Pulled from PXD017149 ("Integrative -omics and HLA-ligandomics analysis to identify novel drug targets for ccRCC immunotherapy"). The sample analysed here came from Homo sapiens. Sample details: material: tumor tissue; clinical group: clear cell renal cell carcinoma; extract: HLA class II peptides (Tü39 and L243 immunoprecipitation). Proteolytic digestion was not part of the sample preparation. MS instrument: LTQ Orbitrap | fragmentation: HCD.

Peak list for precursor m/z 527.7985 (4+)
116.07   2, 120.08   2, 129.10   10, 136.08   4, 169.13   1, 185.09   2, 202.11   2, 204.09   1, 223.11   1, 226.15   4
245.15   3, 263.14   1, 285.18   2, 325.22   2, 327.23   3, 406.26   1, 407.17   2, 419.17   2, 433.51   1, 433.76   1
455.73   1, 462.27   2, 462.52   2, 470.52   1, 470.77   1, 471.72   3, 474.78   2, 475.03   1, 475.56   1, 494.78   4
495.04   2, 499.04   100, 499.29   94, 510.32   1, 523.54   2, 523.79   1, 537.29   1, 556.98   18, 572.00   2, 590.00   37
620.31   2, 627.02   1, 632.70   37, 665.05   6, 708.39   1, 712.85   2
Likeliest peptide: DPKVPRAGTLPLRSSRNPF 0.90
Theoretical neutral mass: 2107.1651 Da | Precursor mass error: -0.1 ppm | Explained intensity: 83% | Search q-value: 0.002 | Source protein: Exocyst complex component 3-like protein 2 (EXOC3L2, Q2M3D2) | Protein positions: 11-29 | Organism: Homo sapiens | Stretches of unproven order: A7-S14, S15-N17, P18-F19
Peaks accounted for:
- 499.04: y18++++
- 499.29: y18++++ isotope
- 590.00: y16+++
- 632.70: y17+++
- 556.98: y15+++
- 665.05: y18+++
- 523.54: parent-NH3++++
- 474.78: y17++++
- 620.31: y5
- 325.22: internal PKV
- 185.09: a2
- 120.08: F immonium
- 523.79: parent-NH3++++ isotope
- 263.14: y2
- 475.03: y17++++ isotope
- 708.39: y13++
- 537.29: b5